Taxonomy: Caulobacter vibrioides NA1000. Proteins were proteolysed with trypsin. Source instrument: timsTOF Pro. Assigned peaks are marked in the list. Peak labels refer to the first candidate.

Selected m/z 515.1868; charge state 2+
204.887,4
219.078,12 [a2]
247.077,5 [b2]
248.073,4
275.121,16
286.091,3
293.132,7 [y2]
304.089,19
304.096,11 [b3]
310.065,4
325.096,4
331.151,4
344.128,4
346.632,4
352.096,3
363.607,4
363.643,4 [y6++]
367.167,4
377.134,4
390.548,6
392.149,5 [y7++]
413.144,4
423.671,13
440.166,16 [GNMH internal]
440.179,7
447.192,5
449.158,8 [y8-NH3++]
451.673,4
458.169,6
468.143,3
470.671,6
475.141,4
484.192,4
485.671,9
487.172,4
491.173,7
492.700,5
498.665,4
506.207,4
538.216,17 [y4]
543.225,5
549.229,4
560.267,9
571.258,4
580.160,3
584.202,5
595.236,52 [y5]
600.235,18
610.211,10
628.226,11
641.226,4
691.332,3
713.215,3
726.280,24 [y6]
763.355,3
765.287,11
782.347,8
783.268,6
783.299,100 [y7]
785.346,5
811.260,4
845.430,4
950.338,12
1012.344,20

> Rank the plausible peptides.
DMGMGNMHH
ID confidence: firm, 98%

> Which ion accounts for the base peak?
The peak at m/z 783.299 is assigned to y7, which represents the last 7 residues (GMGNMHH), charge 1+.

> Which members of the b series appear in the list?
b2 and b3.

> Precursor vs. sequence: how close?
Since the calculated m/z is 515.1886, the error works out to -3.5 ppm.

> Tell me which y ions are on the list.
y2, y4, y5, y6 and y7.